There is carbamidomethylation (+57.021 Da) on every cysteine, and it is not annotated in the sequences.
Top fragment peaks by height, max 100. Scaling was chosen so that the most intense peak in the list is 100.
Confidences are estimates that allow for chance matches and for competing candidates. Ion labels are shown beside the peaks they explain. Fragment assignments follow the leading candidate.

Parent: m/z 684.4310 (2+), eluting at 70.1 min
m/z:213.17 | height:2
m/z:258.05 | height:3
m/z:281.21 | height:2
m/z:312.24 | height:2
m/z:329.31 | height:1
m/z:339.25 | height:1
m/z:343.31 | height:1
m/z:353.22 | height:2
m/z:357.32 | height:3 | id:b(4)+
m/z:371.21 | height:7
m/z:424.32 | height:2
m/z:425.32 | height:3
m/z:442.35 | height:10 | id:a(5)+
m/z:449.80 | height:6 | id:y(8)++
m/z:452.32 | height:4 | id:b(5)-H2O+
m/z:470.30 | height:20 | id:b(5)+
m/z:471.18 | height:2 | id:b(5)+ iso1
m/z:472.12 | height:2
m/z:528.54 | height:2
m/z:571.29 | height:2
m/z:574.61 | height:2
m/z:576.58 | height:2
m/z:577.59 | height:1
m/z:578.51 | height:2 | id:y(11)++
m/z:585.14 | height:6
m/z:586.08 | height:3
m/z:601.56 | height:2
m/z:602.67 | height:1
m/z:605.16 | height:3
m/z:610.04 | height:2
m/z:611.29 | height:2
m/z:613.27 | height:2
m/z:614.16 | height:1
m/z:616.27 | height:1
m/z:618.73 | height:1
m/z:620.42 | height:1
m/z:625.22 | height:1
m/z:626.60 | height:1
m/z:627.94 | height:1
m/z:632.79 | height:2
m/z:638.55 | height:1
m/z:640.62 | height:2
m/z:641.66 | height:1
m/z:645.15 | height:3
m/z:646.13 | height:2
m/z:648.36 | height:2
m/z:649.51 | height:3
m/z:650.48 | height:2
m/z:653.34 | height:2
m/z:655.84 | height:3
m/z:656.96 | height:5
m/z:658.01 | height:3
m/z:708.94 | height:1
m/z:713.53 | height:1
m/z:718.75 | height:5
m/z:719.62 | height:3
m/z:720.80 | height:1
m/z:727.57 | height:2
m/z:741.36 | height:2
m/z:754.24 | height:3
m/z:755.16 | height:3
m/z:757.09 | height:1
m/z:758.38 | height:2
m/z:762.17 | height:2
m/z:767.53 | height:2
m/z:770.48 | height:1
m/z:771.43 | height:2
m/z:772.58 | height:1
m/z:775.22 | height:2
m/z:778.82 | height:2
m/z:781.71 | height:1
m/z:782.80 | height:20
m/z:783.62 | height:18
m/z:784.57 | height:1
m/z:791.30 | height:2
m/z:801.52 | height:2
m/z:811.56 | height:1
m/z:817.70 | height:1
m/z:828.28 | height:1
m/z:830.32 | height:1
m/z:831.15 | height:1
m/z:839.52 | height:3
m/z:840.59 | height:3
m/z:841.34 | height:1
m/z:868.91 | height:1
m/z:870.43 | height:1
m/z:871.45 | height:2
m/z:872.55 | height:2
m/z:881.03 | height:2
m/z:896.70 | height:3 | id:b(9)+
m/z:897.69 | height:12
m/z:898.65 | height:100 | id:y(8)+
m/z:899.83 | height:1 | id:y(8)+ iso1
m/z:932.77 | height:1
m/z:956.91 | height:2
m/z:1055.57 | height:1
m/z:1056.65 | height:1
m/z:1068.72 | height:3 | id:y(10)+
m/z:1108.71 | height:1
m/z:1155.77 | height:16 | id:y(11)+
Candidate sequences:
1. LVSGIPSLQ[Deamidated]IVLK	0.98
Modifications: deamidation on Q9 | Calculated mass: 1366.8436 Da | Error: +2.8 ppm | Matched intensity: 44% | Backbone bonds with an ion: 5 of 12 | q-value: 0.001 | Measured neutral mass: 1366.847 Da | Stretches of unproven order: L1-V2, P6-Q9, I10-K13

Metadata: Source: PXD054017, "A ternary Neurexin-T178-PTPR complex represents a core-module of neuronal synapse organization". Species listed for the study: Mus musculus and Rattus norvegicus. Sample details: material: brain membrane fraction; treatment: affinity purification with anti-CAC1E; method: Orbitrap Elite, CID top10. Digestion of the proteins employed trypsin. Fragmentation was carried out by CID. Fragment tolerance: 0.5 m/z.